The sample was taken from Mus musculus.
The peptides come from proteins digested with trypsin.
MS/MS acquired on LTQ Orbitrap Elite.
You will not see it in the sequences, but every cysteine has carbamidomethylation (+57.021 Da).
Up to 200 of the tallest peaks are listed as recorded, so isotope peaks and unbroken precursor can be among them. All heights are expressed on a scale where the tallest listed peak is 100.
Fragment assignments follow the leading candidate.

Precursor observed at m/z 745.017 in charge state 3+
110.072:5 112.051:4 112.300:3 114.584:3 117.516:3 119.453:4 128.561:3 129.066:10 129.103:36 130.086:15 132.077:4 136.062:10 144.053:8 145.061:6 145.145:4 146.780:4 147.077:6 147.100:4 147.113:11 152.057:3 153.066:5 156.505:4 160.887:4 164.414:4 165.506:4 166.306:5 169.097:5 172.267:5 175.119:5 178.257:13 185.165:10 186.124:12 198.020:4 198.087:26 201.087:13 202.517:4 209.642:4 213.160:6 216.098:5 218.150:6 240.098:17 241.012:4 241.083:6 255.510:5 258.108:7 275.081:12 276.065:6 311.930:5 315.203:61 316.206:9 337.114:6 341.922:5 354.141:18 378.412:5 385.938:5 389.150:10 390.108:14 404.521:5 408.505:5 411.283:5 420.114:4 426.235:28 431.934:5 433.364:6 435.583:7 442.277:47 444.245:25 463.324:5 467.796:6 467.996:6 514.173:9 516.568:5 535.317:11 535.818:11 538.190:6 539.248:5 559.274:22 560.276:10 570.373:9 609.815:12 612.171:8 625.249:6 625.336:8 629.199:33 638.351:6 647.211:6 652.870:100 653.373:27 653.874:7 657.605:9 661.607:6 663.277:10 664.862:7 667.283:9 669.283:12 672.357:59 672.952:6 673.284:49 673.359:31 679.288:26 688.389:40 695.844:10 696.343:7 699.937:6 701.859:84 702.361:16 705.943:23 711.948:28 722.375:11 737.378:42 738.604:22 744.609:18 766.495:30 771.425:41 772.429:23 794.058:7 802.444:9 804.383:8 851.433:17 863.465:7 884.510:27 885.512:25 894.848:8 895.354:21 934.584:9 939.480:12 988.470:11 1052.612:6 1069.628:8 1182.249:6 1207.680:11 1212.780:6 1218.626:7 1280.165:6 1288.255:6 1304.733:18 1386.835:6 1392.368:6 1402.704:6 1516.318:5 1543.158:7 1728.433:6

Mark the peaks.
y1 +R at 175.119; y4 +PLG at 442.277; y5 +K at 570.373; y7 +PV at 766.495; y11 at 1218.626; y11++ at 609.815; y13 +PS at 1402.704; y13++ at 701.859; y14++ +A at 737.378; y16++ +DL at 851.433; y18++ +NC at 988.470; b2 +EQ at 258.108; b5 +NCD at 647.211; y9-H3PO4 at 934.584; y9-H3PO4++ at 467.796; y12-H3PO4 at 1207.680; y13-H3PO4 at 1304.733; y13-H3PO4++ at 652.870; y14-H3PO4++ at 688.389; y16-H3PO4++ at 802.444; y18-H3PO4++ at 939.480; b2-H2O at 240.098; b2-NH3 at 241.083; b3-H2O at 354.141; b4-H2O at 514.173; b5-H2O at 629.199; int(CDL) at 389.150; int(NCD) at 390.108; y13-H3PO4++ M+1 at 653.373; y13-H3PO4++ M+2 at 653.874; y13++ M+1 at 702.361

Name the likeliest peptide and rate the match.
1. EQNCDLAPSGEVS(ph)PVKPLGR: confident

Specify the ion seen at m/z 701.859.
The peak at m/z 701.859 belongs to y13++, i.e. the last 13 residues (PSGEVSPVKPLGR), charge 2+.

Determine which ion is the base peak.
At m/z 652.870: y13-H3PO4++, corresponding to the last 13 residues (PSGEVSPVKPLGR), charge 2+ after loss of phosphoric acid.

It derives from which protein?
Microprocessor complex subunit DGCR8 (Dgcr8, Q9EQM6), residues 365 to 384.

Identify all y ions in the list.
y1, y4, y5, y7, y11, y13, y14, y16 and y18.